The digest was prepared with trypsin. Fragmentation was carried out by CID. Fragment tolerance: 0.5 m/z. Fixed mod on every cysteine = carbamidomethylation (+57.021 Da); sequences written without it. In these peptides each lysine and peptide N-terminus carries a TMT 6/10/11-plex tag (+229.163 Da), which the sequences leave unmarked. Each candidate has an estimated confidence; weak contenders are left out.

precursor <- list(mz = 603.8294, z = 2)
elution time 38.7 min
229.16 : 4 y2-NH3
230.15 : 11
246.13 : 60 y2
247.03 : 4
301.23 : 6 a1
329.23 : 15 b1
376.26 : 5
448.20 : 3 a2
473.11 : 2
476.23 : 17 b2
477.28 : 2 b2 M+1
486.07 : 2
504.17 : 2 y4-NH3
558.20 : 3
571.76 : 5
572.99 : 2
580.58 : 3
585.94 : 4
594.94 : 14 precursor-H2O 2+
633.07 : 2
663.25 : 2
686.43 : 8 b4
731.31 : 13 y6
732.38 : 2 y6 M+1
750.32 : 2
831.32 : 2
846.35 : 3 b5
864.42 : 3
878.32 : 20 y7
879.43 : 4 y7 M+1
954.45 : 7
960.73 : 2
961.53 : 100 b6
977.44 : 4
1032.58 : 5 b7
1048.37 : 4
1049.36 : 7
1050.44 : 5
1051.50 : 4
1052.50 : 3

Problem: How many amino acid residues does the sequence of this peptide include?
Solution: It has 8 residues.

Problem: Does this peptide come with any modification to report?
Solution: No, there is none to report.

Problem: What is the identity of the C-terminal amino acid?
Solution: Residue: arginine (R).

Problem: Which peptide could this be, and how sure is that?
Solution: VFPLCDAR
Estimated confidence: secure